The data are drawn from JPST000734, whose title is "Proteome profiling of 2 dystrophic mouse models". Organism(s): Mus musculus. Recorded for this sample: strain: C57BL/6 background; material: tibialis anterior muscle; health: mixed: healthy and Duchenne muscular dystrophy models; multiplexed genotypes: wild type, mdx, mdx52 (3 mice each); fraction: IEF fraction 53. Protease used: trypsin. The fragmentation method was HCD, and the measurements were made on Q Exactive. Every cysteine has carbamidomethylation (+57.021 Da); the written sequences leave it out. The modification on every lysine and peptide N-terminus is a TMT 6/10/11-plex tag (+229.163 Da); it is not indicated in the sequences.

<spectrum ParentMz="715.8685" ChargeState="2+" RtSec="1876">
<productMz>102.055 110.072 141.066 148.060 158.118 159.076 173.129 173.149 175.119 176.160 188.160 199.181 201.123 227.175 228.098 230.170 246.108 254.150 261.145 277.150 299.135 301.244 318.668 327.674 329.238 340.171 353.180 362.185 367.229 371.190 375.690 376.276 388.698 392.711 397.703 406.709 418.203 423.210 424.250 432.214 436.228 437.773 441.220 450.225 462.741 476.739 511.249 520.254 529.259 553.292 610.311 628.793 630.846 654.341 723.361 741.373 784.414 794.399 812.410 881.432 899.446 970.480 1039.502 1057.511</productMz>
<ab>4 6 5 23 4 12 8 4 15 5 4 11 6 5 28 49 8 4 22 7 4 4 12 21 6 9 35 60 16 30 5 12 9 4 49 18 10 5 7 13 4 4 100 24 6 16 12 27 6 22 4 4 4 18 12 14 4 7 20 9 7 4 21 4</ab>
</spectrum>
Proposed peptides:
1. HGETSASASLLE, 99%
Theoretical neutral mass: 1429.7252 Da
Bonds covered: 11 of 11
Source protein: Titin (Ttn, A2ASS6)
Location: 1164-1175
Protein's organism: Mus musculus
Stretches of unproven order: none
Identified fragments: 102.055 (Imm-E), 110.072 (Imm-H), 141.066 (internal SA-H2O), 148.060 (y(1)), 159.076 (internal SA), 173.129 (internal SL-CO), 199.181 (internal LL-CO), 201.123 (internal SL), 227.175 (internal LL), 228.098 (internal SAS-H2O), 230.170 (cleaved tag), 246.108 (internal SAS), 261.145 (y(2)), 367.229 (b(1)), 397.703 (b(6)-H2O(2+)), 406.709 (b(6)(2+)), 424.250 (b(2)), 441.220 (b(7)-H2O(2+)), 450.225 (b(7)(2+)), 476.739 (b(8)-H2O(2+)), 520.254 (b(9)-H2O(2+)), 529.259 (b(9)(2+)), 553.292 (b(3)), 654.341 (b(4)), 723.361 (b(5)-H2O), 741.373 (b(5)), 784.414 (a(6)), 794.399 (b(6)-H2O), 812.410 (b(6)), 881.432 (b(7)-H2O), 899.446 (b(7)), 970.480 (b(8)), 1039.502 (b(9)-H2O), 1057.511 (b(9))